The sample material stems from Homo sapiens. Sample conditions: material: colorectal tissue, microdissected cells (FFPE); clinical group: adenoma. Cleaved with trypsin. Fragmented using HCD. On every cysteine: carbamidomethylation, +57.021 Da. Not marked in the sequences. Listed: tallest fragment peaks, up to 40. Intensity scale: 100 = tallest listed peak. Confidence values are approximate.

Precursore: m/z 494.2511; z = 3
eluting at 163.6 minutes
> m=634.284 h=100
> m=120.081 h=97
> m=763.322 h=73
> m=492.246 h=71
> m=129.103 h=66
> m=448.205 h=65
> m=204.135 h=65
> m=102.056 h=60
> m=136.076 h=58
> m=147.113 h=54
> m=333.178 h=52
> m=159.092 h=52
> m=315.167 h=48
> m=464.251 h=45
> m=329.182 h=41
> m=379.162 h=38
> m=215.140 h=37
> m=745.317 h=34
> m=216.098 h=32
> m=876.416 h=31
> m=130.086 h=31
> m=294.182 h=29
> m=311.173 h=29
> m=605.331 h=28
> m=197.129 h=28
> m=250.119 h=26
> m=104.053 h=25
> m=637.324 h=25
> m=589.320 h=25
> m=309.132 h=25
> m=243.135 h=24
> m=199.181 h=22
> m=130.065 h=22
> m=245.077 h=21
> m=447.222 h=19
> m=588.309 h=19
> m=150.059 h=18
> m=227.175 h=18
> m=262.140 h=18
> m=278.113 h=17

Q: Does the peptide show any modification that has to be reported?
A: None to report.

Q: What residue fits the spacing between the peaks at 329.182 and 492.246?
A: The match is tyrosine (Y): gap 163.064, residue mass 163.063.

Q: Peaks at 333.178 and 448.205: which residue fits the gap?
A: Difference 115.027, in line with aspartate (D) (residue mass 115.027).

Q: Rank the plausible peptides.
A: ITNYLLEWDEGK, probability 0.99

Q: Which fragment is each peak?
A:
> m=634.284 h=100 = y5
> m=120.081 h=97 = ?
> m=763.322 h=73 = y6
> m=492.246 h=71 = b4
> m=129.103 h=66 = y1-18
> m=448.205 h=65 = y4
> m=204.135 h=65 = y2
> m=102.056 h=60 = immonium E
> m=136.076 h=58 = immonium Y
> m=147.113 h=54 = y1
> m=333.178 h=52 = y3
> m=159.092 h=52 = immonium W
> m=315.167 h=48 = y3-18
> m=464.251 h=45 = a4
> m=329.182 h=41 = b3
> m=379.162 h=38 = int. TNY
> m=215.140 h=37 = b2
> m=745.317 h=34 = y6-18
> m=216.098 h=32 = int. TN
> m=876.416 h=31 = y7
> m=130.086 h=31 = y1-17
> m=294.182 h=29 = ?
> m=311.173 h=29 = b3-18
> m=605.331 h=28 = b5
> m=197.129 h=28 = b2-18
> m=250.119 h=26 = int. NY-28
> m=104.053 h=25 = ?
> m=637.324 h=25 = ?
> m=589.320 h=25 = ?
> m=309.132 h=25 = y5-17(2+)
> m=243.135 h=24 = int. LE
> m=199.181 h=22 = int. LL-28
> m=130.065 h=22 = ?
> m=245.077 h=21 = int. DE
> m=447.222 h=19 = ?
> m=588.309 h=19 = b5-17
> m=150.059 h=18 = ?
> m=227.175 h=18 = int. LL
> m=262.140 h=18 = ?
> m=278.113 h=17 = int. NY

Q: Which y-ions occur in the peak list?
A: y1, y2, y3, y4, y5, y6 and y7.

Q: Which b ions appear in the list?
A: b2, b3, b4 and b5.

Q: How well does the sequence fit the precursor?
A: The theoretical value, m/z 494.2488, yields a relative error of +4.7 ppm.

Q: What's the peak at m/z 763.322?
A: m/z 763.322 is assigned as y6, that is, the last 6 residues (EWDEGK), charge 1+.